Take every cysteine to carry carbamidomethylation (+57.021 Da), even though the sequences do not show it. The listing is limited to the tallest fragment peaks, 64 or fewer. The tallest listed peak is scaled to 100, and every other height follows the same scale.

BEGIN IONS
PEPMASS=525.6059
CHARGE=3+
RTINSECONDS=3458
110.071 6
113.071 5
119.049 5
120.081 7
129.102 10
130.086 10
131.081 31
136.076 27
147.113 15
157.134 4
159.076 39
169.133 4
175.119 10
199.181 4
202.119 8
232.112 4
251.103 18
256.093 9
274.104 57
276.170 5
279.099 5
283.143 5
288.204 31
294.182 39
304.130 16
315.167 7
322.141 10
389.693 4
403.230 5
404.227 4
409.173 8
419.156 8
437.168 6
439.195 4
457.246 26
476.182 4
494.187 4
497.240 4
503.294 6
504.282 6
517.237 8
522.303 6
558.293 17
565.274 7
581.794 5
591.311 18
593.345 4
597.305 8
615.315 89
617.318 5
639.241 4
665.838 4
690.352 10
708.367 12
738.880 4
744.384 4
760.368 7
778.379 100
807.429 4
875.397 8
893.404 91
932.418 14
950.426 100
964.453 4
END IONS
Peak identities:
175.12	y1 +R
288.20	y2 +I
403.23	y3 +N[Deamidated]
202.12	y3²⁺
504.28	y4 +T
591.31	y5 +S
120.08	b2-H2O²⁺
497.24	b4-NH3
Candidate peptides:
1. QKQELDEISTN[Deamidated]IR (0.40)
Measured neutral mass: 1573.796 Da

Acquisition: The sample under study is from Mycobacterium tuberculosis H37Rv. enzyme=trypsin. What were the spectra measured on? Orbitrap Eclipse.